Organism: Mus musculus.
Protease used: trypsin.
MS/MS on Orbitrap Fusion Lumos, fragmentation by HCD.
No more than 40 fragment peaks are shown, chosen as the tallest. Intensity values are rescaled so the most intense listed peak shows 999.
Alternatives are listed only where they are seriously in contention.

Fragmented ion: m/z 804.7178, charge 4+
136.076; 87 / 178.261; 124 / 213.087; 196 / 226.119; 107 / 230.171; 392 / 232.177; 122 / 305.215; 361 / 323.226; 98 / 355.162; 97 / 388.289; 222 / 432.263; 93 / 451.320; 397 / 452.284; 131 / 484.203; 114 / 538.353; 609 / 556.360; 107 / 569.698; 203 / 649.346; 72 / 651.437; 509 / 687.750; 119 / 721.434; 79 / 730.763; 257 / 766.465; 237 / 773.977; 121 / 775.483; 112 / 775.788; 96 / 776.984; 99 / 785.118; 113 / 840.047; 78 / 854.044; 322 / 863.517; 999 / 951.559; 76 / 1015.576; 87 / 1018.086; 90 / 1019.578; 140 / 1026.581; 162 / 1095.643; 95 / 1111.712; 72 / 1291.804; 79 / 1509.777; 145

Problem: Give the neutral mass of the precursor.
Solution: First m/z − 1.00728, then × 4: 3214.842 Da.

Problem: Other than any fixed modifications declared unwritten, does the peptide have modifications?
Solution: Yes. On the peptide: a TMTpro tag on the N-terminus, a TMTpro tag on K2, a TMTpro tag on K6 and a TMTpro tag on K16.

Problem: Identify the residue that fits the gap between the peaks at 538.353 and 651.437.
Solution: They sit 113.084 apart, and that matches leucine or isoleucine (L/I) (residue mass 113.084).

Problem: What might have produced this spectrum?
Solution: [TMTpro]-FK[TMTpro]LNYK[TMTpro]PQEEYPDLSK[TMTpro]
Match probability: 0.99

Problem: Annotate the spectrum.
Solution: 451.320 = y1; 538.353 = y2; 651.437 = y3; 766.465 = y4; 863.517 = y5; 432.263 = y5 2+; 1026.581 = y6; 1509.777 = y10; 452.284 = b1; 1111.712 = b4; 556.360 = b4 2+; 854.044 = b6 2+; 569.698 = b6 3+; 687.750 = b9 3+; 1095.643 = b10 2+; 730.763 = b10 3+; 785.118 = b11 3+; 213.087 = internal-PD; 226.119 = internal-PQ; 355.162 = internal-PQE; 484.203 = internal-PQEE; 136.076 = Imm-Y; 305.215 = whole tag

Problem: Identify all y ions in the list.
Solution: y1, y2, y3, y4, y5, y6 and y10.

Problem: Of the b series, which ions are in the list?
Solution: b1, b4, b6, b9, b10 and b11.

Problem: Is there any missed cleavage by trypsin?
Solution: Yes: after K2 (1 in all).

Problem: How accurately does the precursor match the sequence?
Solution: The theoretical m/z is 804.7169, which gives an error of +1.1 ppm.